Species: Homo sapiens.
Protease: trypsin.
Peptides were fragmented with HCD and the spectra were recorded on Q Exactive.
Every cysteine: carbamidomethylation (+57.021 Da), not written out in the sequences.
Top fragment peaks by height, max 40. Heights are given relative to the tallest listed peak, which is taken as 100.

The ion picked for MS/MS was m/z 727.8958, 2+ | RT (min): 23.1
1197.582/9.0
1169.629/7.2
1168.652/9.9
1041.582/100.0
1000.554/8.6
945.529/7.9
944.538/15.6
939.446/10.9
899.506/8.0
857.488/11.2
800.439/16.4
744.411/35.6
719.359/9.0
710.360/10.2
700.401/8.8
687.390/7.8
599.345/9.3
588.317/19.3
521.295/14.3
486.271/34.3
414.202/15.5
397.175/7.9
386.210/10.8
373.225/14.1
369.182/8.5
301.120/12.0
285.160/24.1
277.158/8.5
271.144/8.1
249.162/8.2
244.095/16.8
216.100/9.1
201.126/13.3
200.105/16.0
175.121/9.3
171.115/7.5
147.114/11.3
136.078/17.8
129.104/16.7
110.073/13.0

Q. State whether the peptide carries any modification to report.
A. Modifications to report: none.

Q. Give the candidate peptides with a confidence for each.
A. IGNEPSLGVSQPTR
Assignment confidence: 99%

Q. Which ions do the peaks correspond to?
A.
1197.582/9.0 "none"
1169.629/7.2 "none"
1168.652/9.9 "none"
1041.582/100.0 "y10+"
1000.554/8.6 "none"
945.529/7.9 "none"
944.538/15.6 "none"
939.446/10.9 "none"
899.506/8.0 "none"
857.488/11.2 "y8+"
800.439/16.4 "none"
744.411/35.6 "y7+"
719.359/9.0 "none"
710.360/10.2 "none"
700.401/8.8 "none"
687.390/7.8 "y6+"
599.345/9.3 "none"
588.317/19.3 "y5+"
521.295/14.3 "y10++"
486.271/34.3 "none"
414.202/15.5 "b4+"
397.175/7.9 "b4-NH3+"
386.210/10.8 "a4+"
373.225/14.1 "y3+"
369.182/8.5 "none"
301.120/12.0 "int. GNE"
285.160/24.1 "b3+"
277.158/8.5 "none"
271.144/8.1 "none"
249.162/8.2 "none"
244.095/16.8 "int. NE"
216.100/9.1 "int. SQ"
201.126/13.3 "int. SL"
200.105/16.0 "none"
175.121/9.3 "y1+"
171.115/7.5 "b2+"
147.114/11.3 "none"
136.078/17.8 "none"
129.104/16.7 "none"
110.073/13.0 "none"

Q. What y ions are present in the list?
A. y1, y3, y5, y6, y7, y8 and y10.

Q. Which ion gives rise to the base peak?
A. The peak at m/z 1041.582 is the ion y10+, which here means the last 10 residues (PSLGVSQPTR), charge 1+.

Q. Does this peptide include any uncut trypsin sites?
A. The peptide contains none.

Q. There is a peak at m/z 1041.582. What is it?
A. The signal at m/z 1041.582 is annotated y10+: the last 10 residues (PSLGVSQPTR), charge 1+.